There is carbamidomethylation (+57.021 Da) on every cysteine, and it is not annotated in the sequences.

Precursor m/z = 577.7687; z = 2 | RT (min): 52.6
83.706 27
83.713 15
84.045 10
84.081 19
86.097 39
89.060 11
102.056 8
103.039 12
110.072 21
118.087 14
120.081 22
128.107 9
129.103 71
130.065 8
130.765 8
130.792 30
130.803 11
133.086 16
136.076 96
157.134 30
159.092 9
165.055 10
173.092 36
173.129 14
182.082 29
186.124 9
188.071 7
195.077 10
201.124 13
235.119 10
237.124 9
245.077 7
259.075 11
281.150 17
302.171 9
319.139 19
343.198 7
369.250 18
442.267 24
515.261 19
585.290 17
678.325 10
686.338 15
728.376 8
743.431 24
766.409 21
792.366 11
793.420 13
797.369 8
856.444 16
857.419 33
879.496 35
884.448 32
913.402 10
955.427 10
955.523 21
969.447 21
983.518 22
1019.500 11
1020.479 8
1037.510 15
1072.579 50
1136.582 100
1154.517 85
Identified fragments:
585.290  y4
686.338  y5 +T
797.369  y6-H2O
84.045  a1
1154.517  p
86.097  imm(L/I)
102.056  imm(E)
110.072  imm(H)
159.092  imm(W)
Interpretation: [Gln->pyro-Glu]-QLDETSHRW
Conf.: 90%
Modified residues: cyclisation to pyroglutamate on the N-terminus; Intensity explained: 16%; Protein's organism: Homo sapiens

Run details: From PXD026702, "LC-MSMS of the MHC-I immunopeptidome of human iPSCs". Sample origin: Homo sapiens. Sample conditions: strain: Fibro-iPSC; material: cells; treatment: interferon gamma; dose: 40 ng/mL; time: 72 hours; extract: MHC class I immunoprecipitation (W6/32). These peptides were analyzed without prior protease digestion. Measured on Q Exactive HF.